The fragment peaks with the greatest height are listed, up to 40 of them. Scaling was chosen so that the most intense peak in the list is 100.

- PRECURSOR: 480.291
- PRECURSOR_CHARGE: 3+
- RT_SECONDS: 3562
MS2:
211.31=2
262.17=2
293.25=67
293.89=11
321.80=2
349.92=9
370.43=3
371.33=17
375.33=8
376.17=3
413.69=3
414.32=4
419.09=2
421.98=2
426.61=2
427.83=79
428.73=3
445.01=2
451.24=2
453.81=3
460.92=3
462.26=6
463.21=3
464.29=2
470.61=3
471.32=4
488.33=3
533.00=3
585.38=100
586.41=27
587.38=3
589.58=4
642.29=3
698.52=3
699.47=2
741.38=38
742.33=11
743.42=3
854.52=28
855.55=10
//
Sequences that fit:
#1 RLQDEVIPLLSR [99%]
PTMs: none | Calculated monoisotopic mass: 1437.8304 Da | Share of listed intensity explained: 87% | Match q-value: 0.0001
Fragment annotation:
- y(2), 262.17
- y(5)++, 293.25
- y(6)++, 349.92
- b(6)++, 371.33
- y(3), 375.33
- b(7)++, 427.83
- y(4)-NH3, 471.32
- y(4), 488.33
- b(9)++, 533.00
- y(5), 585.38
- y(5) isotope, 586.41
- b(10)++, 589.58
- b(5), 642.29
- y(6), 698.52
- y(6) isotope, 699.47
- b(6), 741.38
- b(6) isotope, 742.33
- b(7), 854.52
- b(7) isotope, 855.55

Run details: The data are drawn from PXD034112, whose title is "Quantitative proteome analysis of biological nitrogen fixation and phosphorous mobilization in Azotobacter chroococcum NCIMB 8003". Sample details: organism: Azotobacter chroococcum; strain: NCIMB 8003; material: cells. Enzyme: trypsin. Acquired on Orbitrap Fusion with CID. Low-resolution MS/MS; allow 0.5 m/z on fragment masses.